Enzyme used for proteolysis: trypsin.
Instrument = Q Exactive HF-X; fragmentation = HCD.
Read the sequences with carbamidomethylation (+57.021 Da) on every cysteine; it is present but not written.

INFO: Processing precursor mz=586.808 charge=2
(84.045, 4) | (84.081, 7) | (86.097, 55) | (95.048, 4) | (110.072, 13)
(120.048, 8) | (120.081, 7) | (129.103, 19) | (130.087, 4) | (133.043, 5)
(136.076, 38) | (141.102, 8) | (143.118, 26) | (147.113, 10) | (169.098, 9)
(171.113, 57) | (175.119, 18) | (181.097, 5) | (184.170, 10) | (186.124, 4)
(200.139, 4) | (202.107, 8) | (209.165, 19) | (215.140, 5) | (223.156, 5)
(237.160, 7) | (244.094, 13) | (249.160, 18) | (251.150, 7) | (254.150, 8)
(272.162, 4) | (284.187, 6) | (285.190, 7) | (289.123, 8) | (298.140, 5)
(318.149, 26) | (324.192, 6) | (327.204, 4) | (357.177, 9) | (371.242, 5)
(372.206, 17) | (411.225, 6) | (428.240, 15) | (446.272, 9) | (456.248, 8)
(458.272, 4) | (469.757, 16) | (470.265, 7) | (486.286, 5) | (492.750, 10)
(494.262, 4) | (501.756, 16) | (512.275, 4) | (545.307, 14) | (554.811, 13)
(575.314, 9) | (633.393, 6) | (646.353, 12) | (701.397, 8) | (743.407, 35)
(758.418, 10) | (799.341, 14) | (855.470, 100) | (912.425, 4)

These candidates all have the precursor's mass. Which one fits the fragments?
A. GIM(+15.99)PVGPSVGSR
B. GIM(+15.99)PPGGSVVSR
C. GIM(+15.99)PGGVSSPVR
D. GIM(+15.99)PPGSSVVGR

C fits best.

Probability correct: 99%
Ions assigned: 86.097 immonium L/I, 143.118 a2, 171.113 b2, 175.119 y1, 254.150 b3-CH4SO, 318.149 b3, 371.242 y3, 428.240 y9 2+, 458.272 y4, 469.757 y10-CH4SO 2+, 492.750 y10-H2O 2+, 501.756 y10 2+, 545.307 y5, 554.811 precursor-CH4SO 2+, 701.397 y7, 758.418 y8, 855.470 y9